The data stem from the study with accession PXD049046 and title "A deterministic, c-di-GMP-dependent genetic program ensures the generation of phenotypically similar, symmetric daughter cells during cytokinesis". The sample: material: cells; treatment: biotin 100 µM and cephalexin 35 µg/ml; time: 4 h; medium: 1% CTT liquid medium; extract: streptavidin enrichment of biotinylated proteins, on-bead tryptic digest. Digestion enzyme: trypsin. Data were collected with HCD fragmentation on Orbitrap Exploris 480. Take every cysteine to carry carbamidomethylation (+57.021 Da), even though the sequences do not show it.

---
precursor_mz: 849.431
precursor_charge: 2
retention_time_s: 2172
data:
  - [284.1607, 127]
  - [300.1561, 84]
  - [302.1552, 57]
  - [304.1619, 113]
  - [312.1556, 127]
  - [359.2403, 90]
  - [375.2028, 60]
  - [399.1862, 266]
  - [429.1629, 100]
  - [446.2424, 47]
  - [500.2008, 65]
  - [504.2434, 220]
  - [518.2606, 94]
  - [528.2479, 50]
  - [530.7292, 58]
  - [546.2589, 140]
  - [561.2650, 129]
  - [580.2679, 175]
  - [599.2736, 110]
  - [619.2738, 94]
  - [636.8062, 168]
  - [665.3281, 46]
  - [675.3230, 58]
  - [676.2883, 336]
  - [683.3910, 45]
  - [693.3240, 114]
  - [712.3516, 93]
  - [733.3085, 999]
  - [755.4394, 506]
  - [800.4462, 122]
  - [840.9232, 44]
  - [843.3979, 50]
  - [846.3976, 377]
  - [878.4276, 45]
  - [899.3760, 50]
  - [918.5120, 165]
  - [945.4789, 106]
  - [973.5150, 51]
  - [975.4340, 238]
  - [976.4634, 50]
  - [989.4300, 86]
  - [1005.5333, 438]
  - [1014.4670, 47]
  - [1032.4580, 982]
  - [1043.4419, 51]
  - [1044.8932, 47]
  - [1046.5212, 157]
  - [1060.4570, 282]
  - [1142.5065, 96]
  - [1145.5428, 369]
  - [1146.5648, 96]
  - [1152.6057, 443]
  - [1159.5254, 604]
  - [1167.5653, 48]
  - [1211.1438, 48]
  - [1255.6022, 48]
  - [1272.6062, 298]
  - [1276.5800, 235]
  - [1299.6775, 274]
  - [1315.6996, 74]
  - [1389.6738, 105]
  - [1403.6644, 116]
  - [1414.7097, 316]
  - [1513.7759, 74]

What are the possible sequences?
SPVDFFSYPAIDALR [very high, 99%]

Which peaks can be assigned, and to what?
y3	359.2403
y7	755.4394
y8	918.5120
y9	1005.5333
y10	1152.6057
y11	1299.6775
y12	1414.7097
y13	1513.7759
b3	284.1607
b4	399.1862
b5	546.2589
b6	693.3240
b5-H2O	528.2479
b6-H2O	675.3230
a5	518.2606
a6	665.3281
parent-NH3++	840.9232
int(AID)	300.1561
int(PVD)	312.1556
Probable second peptide in the scan: LFNADPDTDAVIMIGEIGGDAEER (3+, m/z 850.06): y2 304.1619, b3 375.2028, b4 446.2424, y4 504.2434, b5 561.2650, y6 676.2883, y7 733.3085, y8 846.3976, y9 975.4340, y10 1032.4580, b10 1060.4570, y11 1145.5428, b11 1159.5254, b12 1272.6062, y12 1276.5800, y13 1389.6738